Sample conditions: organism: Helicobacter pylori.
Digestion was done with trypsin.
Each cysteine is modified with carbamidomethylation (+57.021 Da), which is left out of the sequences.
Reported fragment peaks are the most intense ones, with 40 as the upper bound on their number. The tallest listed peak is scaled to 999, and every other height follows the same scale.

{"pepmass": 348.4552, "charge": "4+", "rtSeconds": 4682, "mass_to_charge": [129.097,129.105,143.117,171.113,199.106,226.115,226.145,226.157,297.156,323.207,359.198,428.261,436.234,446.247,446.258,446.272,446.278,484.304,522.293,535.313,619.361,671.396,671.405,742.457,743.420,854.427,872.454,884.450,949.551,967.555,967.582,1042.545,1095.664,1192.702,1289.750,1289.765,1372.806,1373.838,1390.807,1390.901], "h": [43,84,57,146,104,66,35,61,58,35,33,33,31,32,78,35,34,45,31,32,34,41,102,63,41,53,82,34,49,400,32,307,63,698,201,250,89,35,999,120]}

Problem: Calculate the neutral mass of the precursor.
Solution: From (m/z − 1.00728) × 4 we get 1389.792 Da.

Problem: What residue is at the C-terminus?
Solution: Lysine, K.

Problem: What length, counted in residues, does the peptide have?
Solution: Peptide length = 13 residues.

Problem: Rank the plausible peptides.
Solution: TPPKPQAPKPTTK (0.99)

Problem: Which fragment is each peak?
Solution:
446.26 y4
671.41 y6
742.46 y7
967.56 y9
1095.66 y10
1192.70 y11
1289.77 y12
199.11 b2
949.55 y9-H2O
171.11 a2
1390.81 prec
297.16 int(PQA)
323.21 int(PPK)

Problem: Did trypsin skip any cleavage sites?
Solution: No.

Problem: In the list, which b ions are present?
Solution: b2.

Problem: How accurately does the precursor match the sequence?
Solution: The error is -4.5 ppm, given a calculated m/z of 348.4568.